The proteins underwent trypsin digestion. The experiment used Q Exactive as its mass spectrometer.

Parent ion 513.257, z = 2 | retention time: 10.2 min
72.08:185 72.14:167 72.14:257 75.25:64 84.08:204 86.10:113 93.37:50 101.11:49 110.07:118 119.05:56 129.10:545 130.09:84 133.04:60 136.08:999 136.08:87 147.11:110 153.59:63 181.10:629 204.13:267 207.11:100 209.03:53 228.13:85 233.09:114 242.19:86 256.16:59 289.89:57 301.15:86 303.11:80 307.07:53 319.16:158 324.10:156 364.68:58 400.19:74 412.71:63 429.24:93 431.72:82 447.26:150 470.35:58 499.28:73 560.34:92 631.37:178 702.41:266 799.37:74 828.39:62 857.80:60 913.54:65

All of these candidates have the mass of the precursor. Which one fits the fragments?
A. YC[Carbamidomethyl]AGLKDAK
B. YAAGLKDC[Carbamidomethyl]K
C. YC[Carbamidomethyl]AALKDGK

Answer: C

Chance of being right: 99%
What each peak is: 136.08 -> imm. Y; 129.10 -> y1-H2O; 204.13 -> y2; 702.41 -> y7; 84.08 -> imm. K-NH3; 631.37 -> y6; 319.16 -> y3; 324.10 -> b2; 447.26 -> y4; 86.10 -> imm. L/I; 147.11 -> y1; 429.24 -> y4-H2O; 560.34 -> y5; 301.15 -> y3-H2O; 242.19 -> int(LK); 130.09 -> y1-NH3; 431.72 -> y8 2+; 303.11 -> int(C[Carbamidomethyl]AA); 133.04 -> imm. C(cam); 256.16 -> int(AAL); 101.11 -> imm. K